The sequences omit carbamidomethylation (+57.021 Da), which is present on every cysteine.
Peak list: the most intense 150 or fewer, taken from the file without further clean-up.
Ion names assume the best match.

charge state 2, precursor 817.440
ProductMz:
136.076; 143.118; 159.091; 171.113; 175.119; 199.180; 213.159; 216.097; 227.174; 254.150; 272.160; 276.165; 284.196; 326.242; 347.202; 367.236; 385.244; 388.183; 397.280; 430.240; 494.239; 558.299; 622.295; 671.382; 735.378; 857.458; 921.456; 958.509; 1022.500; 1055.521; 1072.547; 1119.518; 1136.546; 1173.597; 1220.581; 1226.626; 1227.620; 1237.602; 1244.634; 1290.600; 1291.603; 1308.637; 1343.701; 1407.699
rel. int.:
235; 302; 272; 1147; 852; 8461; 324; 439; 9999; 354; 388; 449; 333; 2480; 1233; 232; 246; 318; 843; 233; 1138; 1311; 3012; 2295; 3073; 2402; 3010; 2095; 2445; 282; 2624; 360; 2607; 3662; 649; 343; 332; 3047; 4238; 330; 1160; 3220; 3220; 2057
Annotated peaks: internal VA-CO = 143.118, immonium W = 159.091, internal VA = 171.113, y1 = 175.119, a2 = 199.180, internal IV = 213.159, internal TN = 216.097, b2 = 227.174, internal VAT-H2O = 254.150, internal VAT = 272.160, y2 = 276.165, internal IVA = 284.196, b3 = 326.242, y3 = 347.202, internal IVAT = 385.244, internal ATNT = 388.183, b4 = 397.280, y4-CH4SO = 430.240, y4 = 494.239, y5-CH4SO = 558.299, y5 = 622.295, y6-CH4SO = 671.382, y6 = 735.378, y7-CH4SO = 857.458, y7 = 921.456, y8-CH4SO = 958.509, y8 = 1022.500, y9-CH4SO = 1072.547, y9-NH3 = 1119.518, y9 = 1136.546, y10-CH4SO = 1173.597, y10 = 1237.602, y11-CH4SO = 1244.634, y11-NH3 = 1291.603, y11 = 1308.637, y12-CH4SO = 1343.701, y12 = 1407.699
Ranked matches:
  LIVATNTWLQM(ox)ATR: 99%
Mods: oxidation on M11
Calculated mass: 1632.8658 Da
Intensity explained: 97%
Cleavages seen: 12 of 13
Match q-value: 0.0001
Observed mass: 1632.865 Da
Order not fixed by the main ion series: none

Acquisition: Enzyme used for proteolysis: trypsin. Tandem mass spectra were obtained on Q Exactive Plus.